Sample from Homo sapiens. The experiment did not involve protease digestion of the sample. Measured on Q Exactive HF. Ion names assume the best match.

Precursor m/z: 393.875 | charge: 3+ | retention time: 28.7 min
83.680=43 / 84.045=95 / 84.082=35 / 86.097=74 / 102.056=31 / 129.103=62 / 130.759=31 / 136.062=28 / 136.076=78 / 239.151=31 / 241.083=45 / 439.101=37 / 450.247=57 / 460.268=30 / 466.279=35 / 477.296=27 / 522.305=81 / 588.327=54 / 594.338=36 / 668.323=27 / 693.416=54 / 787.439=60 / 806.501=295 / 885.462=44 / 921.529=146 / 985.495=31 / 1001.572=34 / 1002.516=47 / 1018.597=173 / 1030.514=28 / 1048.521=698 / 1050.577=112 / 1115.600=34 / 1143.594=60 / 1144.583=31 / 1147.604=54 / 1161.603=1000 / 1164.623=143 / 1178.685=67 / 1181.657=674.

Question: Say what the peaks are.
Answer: y4 at 522.31, y6 at 806.50, y7 at 921.53, y8 at 1050.58, b7 at 885.46, b8 at 1048.52, b2-H2O at 241.08, b8-H2O at 1030.51, a1 at 102.06, imm E-H2O at 84.05, imm K-NH3 at 84.08, imm L/I at 86.10, imm Y at 136.08

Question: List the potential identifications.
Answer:
- EEDRKARYL - almost certain

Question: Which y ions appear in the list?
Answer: y4, y6, y7 and y8.